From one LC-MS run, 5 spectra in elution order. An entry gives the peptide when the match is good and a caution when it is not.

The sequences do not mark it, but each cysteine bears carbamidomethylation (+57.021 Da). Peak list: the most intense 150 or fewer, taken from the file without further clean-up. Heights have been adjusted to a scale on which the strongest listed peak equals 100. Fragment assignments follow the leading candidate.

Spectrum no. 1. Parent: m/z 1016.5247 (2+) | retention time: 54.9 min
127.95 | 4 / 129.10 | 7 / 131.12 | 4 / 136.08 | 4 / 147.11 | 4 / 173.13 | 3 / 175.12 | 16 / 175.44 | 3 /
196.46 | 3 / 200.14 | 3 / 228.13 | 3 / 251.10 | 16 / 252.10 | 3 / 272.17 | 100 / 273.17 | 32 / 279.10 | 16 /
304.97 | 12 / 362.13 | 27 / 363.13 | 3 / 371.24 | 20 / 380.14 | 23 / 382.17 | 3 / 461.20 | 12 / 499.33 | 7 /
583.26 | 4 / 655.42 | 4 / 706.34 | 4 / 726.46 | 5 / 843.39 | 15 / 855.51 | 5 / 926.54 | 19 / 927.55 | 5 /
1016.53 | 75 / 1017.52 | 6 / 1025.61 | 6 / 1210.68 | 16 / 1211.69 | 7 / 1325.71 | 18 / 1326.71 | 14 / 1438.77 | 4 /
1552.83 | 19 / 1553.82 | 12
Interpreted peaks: 175.12 [y1 +R]; 371.24 [y3 +PV]; 499.33 [y4 +K]; 655.42 [y6 +GV]; 726.46 [y7 +A]; 855.51 [y8 +E]; 926.54 [y9 +A]; 1025.61 [y10 +V]; 1210.68 [y12 +GQ]; 1325.71 [y13 +D]; 1552.83 [y15 +NL]; 279.10 [b2 +DY]; 380.14 [b3 +T]; 706.34 [b6 +VNL]; 362.13 [b3-H2O]; 461.20 [b4-H2O]; 251.10 [a2]; 200.14 [internal NL-CO]; 228.13 [internal NL]; 136.08 [imm(Y)]; 252.10 [a2+i]; 363.13 [b3-H2O+i]; 927.55 [y9+i]; 1211.69 [y12+i]; 1326.71 [y13+i]; 1553.82 [y15+i]
Leading candidate: DYTVNLDGQVAEAGVKPVR picked at isotope +1
Conf.: 0.99
Share of listed intensity explained: 51%
Bond coverage: 13 of 18
Stretches of unproven order: D1-Y2, N5-L6, G8-Q9, G14-V15, P17-V18

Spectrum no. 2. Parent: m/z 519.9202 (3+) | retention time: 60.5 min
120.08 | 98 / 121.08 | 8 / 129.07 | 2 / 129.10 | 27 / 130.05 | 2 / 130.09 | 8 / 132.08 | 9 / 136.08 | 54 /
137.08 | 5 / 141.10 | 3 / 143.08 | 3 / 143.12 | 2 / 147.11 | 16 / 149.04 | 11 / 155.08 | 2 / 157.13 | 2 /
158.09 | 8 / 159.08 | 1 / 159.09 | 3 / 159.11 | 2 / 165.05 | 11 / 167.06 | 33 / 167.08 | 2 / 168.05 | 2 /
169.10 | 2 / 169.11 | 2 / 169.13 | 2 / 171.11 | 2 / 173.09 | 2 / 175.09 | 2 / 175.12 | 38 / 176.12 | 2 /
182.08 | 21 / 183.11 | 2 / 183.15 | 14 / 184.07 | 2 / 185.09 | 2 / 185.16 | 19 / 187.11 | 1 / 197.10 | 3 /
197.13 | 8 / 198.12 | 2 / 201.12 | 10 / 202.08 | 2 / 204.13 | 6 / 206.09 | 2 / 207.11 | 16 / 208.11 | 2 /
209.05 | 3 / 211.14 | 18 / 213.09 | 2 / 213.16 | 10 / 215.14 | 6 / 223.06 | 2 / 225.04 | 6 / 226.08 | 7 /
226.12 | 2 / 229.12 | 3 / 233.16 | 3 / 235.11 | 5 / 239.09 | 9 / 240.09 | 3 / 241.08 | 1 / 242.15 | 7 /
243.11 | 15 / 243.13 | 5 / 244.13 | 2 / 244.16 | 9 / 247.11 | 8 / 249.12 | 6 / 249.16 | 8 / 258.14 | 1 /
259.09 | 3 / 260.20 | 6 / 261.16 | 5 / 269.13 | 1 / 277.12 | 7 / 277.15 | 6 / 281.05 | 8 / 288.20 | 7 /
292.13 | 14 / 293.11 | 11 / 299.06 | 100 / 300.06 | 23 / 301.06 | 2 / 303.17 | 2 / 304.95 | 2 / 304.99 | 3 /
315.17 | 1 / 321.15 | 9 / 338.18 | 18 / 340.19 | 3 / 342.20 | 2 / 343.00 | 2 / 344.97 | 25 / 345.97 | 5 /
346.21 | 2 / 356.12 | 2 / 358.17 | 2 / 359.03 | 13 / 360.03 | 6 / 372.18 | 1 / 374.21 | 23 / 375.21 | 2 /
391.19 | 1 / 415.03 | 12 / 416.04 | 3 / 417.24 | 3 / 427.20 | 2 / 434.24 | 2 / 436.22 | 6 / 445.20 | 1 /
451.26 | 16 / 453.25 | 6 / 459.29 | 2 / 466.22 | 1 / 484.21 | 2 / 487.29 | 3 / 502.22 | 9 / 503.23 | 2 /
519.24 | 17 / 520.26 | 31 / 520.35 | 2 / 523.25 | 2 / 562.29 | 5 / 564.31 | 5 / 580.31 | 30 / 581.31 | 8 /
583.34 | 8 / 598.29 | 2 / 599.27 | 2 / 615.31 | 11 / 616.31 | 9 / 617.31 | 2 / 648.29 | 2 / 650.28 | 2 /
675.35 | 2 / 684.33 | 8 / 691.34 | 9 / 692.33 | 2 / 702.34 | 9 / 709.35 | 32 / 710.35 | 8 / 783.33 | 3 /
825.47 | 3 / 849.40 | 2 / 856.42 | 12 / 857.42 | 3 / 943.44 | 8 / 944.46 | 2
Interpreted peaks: 175.12 [y1 +R]; 338.18 [y2 +Y]; 451.26 [y3 +L]; 580.31 [y4 +E]; 709.35 [y5 +E]; 856.42 [y6 +F]; 943.44 [y7 +S]; 358.17 [b3 +KNN[Deamidated]]; 445.20 [b4 +S]; 502.22 [b5 +G]; 615.31 [b6 +L]; 702.34 [b7 +S]; 849.40 [b8 +F]; 158.09 [y1-NH3]; 321.15 [y2-NH3]; 434.24 [y3-NH3]; 562.29 [y4-H2O]; 691.34 [y5-H2O]; 226.12 [b2-NH3]; 427.20 [b4-H2O]; 484.21 [b5-H2O]; 598.29 [b6-NH3]; 684.33 [b7-H2O]; 258.14 [internal SGL]; 372.18 [internal EEL]; 519.24 [internal FEEL]; 120.08 [imm(F)]; 136.08 [imm(Y)]; 121.08 [imm(F)+i]; 137.08 [imm(Y)+i]; 176.12 [y1+i]; 503.23 [b5+i]; 581.31 [y4+i]; 616.31 [b6+i]; 617.31 [b6+2i]; 710.35 [y5+i]; 857.42 [y6+i]; 944.46 [y7+i]
Leading candidate: KNN[Deamidated]SGLSFEELYR
Conf.: 0.65
Lower-ranked matches: KN[Deamidated]NSGLSFEELYR (confidence 0.30)

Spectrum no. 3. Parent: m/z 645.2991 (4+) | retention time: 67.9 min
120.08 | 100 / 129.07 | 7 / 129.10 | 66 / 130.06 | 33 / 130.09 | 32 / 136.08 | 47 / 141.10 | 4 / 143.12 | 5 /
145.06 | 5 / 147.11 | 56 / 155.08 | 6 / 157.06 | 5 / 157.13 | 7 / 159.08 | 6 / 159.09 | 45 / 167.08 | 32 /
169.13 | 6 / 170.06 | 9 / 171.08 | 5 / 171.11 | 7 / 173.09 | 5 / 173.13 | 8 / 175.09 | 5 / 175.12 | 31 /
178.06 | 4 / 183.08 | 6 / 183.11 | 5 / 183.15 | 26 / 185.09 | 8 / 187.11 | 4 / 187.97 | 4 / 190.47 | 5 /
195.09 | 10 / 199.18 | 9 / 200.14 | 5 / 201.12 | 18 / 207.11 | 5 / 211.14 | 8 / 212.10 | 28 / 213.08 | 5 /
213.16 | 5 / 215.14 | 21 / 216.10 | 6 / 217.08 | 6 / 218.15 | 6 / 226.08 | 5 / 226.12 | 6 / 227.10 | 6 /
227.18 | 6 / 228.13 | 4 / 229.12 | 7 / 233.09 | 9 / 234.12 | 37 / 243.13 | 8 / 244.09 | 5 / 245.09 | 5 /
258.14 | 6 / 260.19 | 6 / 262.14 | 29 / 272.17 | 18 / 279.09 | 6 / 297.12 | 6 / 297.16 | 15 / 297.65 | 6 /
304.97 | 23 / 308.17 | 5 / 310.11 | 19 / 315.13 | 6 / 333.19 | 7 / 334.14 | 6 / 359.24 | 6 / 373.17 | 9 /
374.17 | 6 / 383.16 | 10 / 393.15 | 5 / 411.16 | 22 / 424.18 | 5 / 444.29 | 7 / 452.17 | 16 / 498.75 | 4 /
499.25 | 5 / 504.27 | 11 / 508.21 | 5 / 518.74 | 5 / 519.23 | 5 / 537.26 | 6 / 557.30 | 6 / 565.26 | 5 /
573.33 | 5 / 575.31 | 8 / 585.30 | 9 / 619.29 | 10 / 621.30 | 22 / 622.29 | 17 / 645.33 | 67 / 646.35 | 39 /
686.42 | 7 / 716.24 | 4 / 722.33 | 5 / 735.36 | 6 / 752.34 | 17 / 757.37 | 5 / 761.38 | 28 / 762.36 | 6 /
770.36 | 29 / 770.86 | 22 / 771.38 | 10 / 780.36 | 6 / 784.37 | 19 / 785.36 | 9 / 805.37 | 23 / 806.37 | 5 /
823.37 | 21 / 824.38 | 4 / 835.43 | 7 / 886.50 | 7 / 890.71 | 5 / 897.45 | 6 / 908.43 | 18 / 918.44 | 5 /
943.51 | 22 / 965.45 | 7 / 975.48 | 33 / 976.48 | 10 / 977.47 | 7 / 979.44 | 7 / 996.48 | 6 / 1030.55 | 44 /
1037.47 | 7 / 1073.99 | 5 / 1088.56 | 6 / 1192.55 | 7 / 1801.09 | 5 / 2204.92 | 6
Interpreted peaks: 147.11 [y1 +K]; 262.14 [y2 +D]; 504.27 [y4 +LE]; 619.29 [y5 +D]; 805.37 [y6 +W]; 975.48 [y8 +GL]; 1088.56 [y9 +I]; 770.36 [y13²⁺]; 217.08 [b2 +TD]; 411.16 [b4 +GH]; 508.21 [b5 +P]; 621.30 [b6 +I]; 752.34 [b7 +M]; 823.37 [b8 +A]; 1037.47 [b20²⁺]; 129.10 [y1-H2O]; 130.09 [y1-NH3]; 373.17 [y3-H2O]; 393.15 [b4-H2O]; 383.16 [a4]; 216.10 [internal AGS]; 308.17 [internal GHI]; 310.11 [internal DGH]; 452.17 [internal PCGH]; 565.26 [internal PCGHI]; 159.09 [imm(W)]; 770.86 [y13²⁺+i]; 806.37 [y6+i]; 824.38 [b8+i]; 976.48 [y8+i]
Leading candidate: TDGHPIMAAGSPCGHIGLWDLEDK picked at isotope +1
Conf.: 0.99
Share of listed intensity explained: 32%
Bond coverage: 14 of 23
Stretches of unproven order: T1-D2, G3-H4, A9-S11, P12-H15, G17-L18, L21-E22

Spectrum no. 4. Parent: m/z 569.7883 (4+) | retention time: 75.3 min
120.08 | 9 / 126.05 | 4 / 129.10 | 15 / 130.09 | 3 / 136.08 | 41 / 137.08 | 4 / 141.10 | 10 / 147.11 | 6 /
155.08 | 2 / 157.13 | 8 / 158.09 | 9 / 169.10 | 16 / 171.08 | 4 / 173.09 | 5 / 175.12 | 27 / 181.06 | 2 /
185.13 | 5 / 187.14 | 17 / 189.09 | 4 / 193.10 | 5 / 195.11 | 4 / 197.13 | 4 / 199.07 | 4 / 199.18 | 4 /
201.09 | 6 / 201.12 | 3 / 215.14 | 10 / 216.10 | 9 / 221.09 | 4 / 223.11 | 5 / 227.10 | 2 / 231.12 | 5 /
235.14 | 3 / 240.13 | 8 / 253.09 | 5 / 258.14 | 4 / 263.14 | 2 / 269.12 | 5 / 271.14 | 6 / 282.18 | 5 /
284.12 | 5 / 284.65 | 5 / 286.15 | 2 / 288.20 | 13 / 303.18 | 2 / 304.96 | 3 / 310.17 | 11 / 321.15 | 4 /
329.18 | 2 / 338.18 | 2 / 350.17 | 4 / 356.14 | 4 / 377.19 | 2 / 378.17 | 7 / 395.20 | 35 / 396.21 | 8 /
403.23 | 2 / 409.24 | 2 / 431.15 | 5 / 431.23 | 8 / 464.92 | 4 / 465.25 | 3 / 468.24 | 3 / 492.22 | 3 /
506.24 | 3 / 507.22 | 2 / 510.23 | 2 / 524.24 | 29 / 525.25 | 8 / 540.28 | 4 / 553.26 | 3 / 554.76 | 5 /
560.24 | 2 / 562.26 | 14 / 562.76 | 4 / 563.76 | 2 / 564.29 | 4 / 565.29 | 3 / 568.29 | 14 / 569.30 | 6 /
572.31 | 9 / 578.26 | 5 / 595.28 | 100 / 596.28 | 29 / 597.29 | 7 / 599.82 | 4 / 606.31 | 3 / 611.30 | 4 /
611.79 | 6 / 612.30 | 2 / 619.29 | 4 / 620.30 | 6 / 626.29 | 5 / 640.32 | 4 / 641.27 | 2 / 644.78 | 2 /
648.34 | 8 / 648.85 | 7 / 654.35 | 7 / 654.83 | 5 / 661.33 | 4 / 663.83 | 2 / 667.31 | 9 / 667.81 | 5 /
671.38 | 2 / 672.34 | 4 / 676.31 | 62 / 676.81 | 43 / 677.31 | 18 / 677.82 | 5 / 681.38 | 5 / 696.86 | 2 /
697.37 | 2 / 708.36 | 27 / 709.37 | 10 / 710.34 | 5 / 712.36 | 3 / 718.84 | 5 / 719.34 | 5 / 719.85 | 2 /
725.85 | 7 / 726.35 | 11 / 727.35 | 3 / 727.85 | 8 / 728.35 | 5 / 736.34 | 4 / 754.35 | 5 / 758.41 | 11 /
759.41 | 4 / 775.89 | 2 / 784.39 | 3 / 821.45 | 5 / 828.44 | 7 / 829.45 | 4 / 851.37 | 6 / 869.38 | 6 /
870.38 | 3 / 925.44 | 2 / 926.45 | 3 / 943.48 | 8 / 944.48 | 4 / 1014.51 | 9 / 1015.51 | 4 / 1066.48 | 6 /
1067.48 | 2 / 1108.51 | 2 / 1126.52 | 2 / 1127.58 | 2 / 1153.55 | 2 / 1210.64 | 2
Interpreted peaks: 175.12 [y1 +R]; 338.18 [y2 +Y]; 524.24 [y4 +EG]; 595.28 [y5 +A]; 708.36 [y6 +I]; 821.45 [y7 +L]; 258.14 [b2 +EK]; 395.20 [b3 +H]; 510.23 [b4 +D]; 641.27 [b5 +M]; 754.35 [b6 +L]; 869.38 [b7 +D]; 1126.52 [b9 +KE]; 620.30 [b10²⁺ +I]; 663.83 [b11²⁺ +S]; 727.85 [b12²⁺ +Q]; 784.39 [b13²⁺ +L]; 158.09 [y1-NH3]; 321.15 [y2-NH3]; 506.24 [y4-H2O]; 507.22 [y4-NH3]; 578.26 [y5-NH3]; 240.13 [b2-H2O]; 377.19 [b3-H2O]; 378.17 [b3-NH3]; 492.22 [b4-H2O]; 736.34 [b6-H2O]; 851.37 [b7-H2O]; 1108.51 [b9-H2O]; 554.76 [b9-H2O²⁺]; 611.30 [b10-H2O²⁺]; 611.79 [b10-NH3²⁺]; 718.84 [b12-H2O²⁺]; 775.89 [b13-NH3²⁺]; 157.13 [internal IA-CO]; 173.09 [internal AE-CO]; 185.13 [internal IA]; 193.10 [internal GY-CO]; 201.09 [internal AE]; 201.12 [internal IS]; 216.10 [internal SQ]; 221.09 [internal GY]; 253.09 [internal HD]; 329.18 [internal ISQ]; 136.08 [imm(Y)]; 137.08 [imm(Y)+i]; 396.21 [b3+i]; 525.25 [y4+i]; 596.28 [y5+i]; 597.29 [y5+2i]; 612.30 [b10-NH3²⁺+i]; 709.37 [y6+i]; 719.34 [b12-H2O²⁺+i]; 719.85 [b12-H2O²⁺+2i]; 728.35 [b12²⁺+i]; 870.38 [b7+i]
Leading candidate: EKHDMLDKEISQLIAEGYR picked at isotope +1
Conf.: 0.99
Share of listed intensity explained: 46%
Bond coverage: 15 of 18
Stretches of unproven order: E1-K2, K8-E9, E16-G17

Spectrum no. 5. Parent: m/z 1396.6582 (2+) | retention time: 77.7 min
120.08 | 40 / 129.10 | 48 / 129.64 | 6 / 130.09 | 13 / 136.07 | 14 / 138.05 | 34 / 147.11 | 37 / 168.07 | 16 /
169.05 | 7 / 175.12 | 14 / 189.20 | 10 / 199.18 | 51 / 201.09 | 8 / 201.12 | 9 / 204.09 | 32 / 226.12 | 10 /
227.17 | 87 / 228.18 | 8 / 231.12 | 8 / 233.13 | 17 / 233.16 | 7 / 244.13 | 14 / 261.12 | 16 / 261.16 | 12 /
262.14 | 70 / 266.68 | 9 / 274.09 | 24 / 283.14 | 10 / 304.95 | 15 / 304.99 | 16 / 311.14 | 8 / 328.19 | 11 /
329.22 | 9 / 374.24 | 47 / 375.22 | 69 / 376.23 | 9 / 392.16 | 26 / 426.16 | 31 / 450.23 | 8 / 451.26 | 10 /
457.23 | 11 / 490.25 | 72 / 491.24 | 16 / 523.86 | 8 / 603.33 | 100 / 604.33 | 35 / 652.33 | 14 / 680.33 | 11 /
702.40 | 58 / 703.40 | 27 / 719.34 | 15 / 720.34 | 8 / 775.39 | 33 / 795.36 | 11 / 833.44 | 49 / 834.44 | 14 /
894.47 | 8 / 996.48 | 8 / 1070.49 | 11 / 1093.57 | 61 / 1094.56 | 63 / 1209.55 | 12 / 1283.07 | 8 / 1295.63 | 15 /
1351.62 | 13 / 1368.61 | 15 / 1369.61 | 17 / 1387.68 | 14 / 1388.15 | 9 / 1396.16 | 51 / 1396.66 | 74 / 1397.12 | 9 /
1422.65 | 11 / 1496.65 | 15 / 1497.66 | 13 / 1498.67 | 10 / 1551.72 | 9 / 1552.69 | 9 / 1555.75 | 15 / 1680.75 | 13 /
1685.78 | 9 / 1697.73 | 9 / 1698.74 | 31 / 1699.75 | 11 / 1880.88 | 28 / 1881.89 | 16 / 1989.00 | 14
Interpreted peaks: 147.11 [y1 +K]; 262.14 [y2 +D]; 375.22 [y3 +I]; 490.25 [y4 +D]; 603.33 [y5 +L]; 702.40 [y6 +V]; 833.44 [y7 +M]; 1093.57 [y9 +PY]; 1295.63 [y11 +SN[Deamidated]]; 1070.49 [y18²⁺]; 1283.07 [y21²⁺ +FYD]; 227.17 [b2 +IL]; 374.24 [b3 +F]; 652.33 [b5 +YD]; 1368.61 [b11]; 1698.74 [b14 +QSN[Deamidated]]; 129.10 [y1-H2O]; 130.09 [y1-NH3]; 244.13 [y2-H2O]; 1351.62 [b11-NH3]; 199.18 [a2]; 1396.16 [precursor²⁺]; 233.13 [internal PY-CO]; 233.16 [internal LF-CO]; 261.12 [internal PY]; 261.16 [internal LF]; 283.14 [internal FY-CO]; 311.14 [internal FY]; 328.19 [internal VLD]; 392.16 [internal PYM]; 426.16 [internal FYD]; 457.23 [internal LDID]; 719.34 [internal PYMVLD]; 120.08 [imm(F)]; 136.07 [imm(Y)]; 228.18 [b2+i]; 376.23 [y3+i]; 604.33 [y5+i]; 703.40 [y6+i]; 720.34 [internal PYMVLD+i]; 834.44 [y7+i]; 1094.56 [y9+i]; 1369.61 [b11+i]; 1396.66 [precursor²⁺+i]; 1699.75 [b14+i]
Leading candidate: ILFYDSEQDKEQSN[Deamidated]PYMVLDIDK picked at isotope +1
Conf.: 0.75
Lower-ranked matches: ILFYDSEQ[Deamidated]DKEQSNPYMVLDIDK picked at isotope +1 (confidence 0.15)

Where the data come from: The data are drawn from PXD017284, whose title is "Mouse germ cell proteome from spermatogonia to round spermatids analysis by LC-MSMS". Biological source: Mus musculus. Sample conditions: material: male germ cells; fraction: fraction 2. Proteins were cut into peptides with trypsin. The mass spectrometer used was Q Exactive HF, with HCD as the fragmentation method.